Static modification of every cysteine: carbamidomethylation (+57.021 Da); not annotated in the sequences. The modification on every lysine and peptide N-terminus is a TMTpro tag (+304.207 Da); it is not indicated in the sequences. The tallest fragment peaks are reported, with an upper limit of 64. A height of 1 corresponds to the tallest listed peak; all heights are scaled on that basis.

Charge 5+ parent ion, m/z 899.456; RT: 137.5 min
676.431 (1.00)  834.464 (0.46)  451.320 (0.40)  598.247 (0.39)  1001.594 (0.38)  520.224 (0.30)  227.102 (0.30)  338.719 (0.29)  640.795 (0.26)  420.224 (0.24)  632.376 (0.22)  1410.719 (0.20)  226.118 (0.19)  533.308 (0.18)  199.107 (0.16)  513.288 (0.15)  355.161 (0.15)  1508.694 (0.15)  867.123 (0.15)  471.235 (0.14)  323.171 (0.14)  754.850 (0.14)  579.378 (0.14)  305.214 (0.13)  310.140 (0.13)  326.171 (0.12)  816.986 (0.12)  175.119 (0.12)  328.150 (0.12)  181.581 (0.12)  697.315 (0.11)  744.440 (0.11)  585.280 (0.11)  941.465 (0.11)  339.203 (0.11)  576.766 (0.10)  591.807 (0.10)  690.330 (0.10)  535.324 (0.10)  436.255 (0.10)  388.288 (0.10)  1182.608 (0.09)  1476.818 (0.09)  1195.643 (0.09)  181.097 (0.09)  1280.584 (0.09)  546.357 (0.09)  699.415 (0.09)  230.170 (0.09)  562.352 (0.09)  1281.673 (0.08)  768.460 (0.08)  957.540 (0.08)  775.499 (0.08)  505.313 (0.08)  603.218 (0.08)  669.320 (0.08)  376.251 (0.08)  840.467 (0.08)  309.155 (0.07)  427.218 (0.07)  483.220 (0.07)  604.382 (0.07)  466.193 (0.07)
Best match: SHS(+79.97)LDDLQVEPGAEQDVPTEVTEPPPQIVPEVPQK
Estimated confidence: 75%
Next best: S(+79.97)HSLDDLQVEPGAEQDVPTEVTEPPPQIVPEVPQK, 15%
These differ only in where the modification sits.
Protein: SAM and SH3 domain-containing protein 1 (SASH1, O94885)
Protein's organism: Homo sapiens
Neutral mass: 4492.244 Da
Annotation for the leading candidate:
676.431 (1.00)[y3]  834.464 (0.46)[n/a]  451.320 (0.40)[y1]  598.247 (0.39)[int. PGAEQD]  1001.594 (0.38)[y6]  520.224 (0.30)[b6²⁺]  227.102 (0.30)[int. EP]  338.719 (0.29)[y3²⁺]  640.795 (0.26)[b8²⁺]  420.224 (0.24)[int. PPPQ]  632.376 (0.22)[int. PPPQIV]  1410.719 (0.20)[b10-H3PO4]  226.118 (0.19)[int. PQ]  533.308 (0.18)[int. PPPQI]  199.107 (0.16)[int. PT]  513.288 (0.15)[n/a]  355.161 (0.15)[int. EPGA]  1508.694 (0.15)[b10]  867.123 (0.15)[n/a]  471.235 (0.14)[b6-H3PO4²⁺]  323.171 (0.14)[int. PPQ]  754.850 (0.14)[b10²⁺]  579.378 (0.14)[y2]  305.214 (0.13)[whole tag]  310.140 (0.13)[int. PTE-H2O]  326.171 (0.12)[int. VEP]  816.986 (0.12)[y12²⁺]  175.119 (0.12)[n/a]  328.150 (0.12)[int. PTE]  181.581 (0.12)[n/a]  697.315 (0.11)[n/a]  744.440 (0.11)[n/a]  585.280 (0.11)[n/a]  941.465 (0.11)[b6-H3PO4]  339.203 (0.11)[int. PQI]  576.766 (0.10)[b7²⁺]  591.807 (0.10)[b8-H3PO4²⁺]  690.330 (0.10)[b9²⁺]  535.324 (0.10)[int. PPQIV]  436.255 (0.10)[int. PPQI]  388.288 (0.10)[n/a]  1182.608 (0.09)[b8-H3PO4]  1476.818 (0.09)[n/a]  1195.643 (0.09)[n/a]  181.097 (0.09)[int. PT-H2O]  1280.584 (0.09)[b8]  546.357 (0.09)[n/a]  699.415 (0.09)[n/a]  230.170 (0.09)[n/a]  562.352 (0.09)[y2-NH3]  1281.673 (0.08)[b9-H3PO4]  768.460 (0.08)[y11²⁺]  957.540 (0.08)[n/a]  775.499 (0.08)[y4]  505.313 (0.08)[n/a]  603.218 (0.08)[n/a]  669.320 (0.08)[n/a]  376.251 (0.08)[n/a]  840.467 (0.08)[n/a]  309.155 (0.07)[n/a]  427.218 (0.07)[int. VPTE]  483.220 (0.07)[int. PGAEQ]  604.382 (0.07)[n/a]  466.193 (0.07)[n/a]

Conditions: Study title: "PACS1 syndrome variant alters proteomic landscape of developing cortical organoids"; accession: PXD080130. Source species: Homo sapiens. Recorded for this sample: material: cortical organoids. Digested with trypsin. Spectra were acquired by HCD fragmentation; the instrument was Orbitrap Fusion Lumos.